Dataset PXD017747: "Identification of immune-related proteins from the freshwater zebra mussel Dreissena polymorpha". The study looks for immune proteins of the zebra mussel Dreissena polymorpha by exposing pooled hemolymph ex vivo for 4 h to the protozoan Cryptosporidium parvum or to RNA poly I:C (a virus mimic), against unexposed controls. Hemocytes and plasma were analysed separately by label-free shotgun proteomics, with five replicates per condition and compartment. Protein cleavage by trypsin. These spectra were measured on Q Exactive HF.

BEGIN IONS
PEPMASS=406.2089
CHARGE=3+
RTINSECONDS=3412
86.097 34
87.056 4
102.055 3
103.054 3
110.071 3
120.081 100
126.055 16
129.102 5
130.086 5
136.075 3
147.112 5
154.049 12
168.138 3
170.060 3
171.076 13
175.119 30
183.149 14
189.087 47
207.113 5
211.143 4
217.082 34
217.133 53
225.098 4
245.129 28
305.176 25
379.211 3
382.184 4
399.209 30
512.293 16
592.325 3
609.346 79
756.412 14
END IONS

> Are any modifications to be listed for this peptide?
No reportable modification.

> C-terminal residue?
R, that is, arginine.

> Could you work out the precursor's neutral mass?
1215.605 Da, found by subtracting 1.00728 from the m/z and multiplying the difference by 3.

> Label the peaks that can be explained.
y1 +R (175.12) | y3 +SH (399.21) | y4 +I (512.29) | y5 +P (609.35) | y5²⁺ (305.18) | y6 +F (756.41) | b2 +SE (217.08) | y3-NH3 (382.18) | y5-NH3 (592.33) | a2 (189.09) | internal PI-CO (183.15) | internal PI (211.14) | internal FP-CO (217.13) | internal SH (225.10) | internal FP (245.13) | imm. L/I (86.10) | imm. E (102.06) | imm. H (110.07) | imm. F (120.08)

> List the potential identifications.
SEFPFPISHR
Conf.: 99%

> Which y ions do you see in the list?
y1, y3, y4, y5 and y6.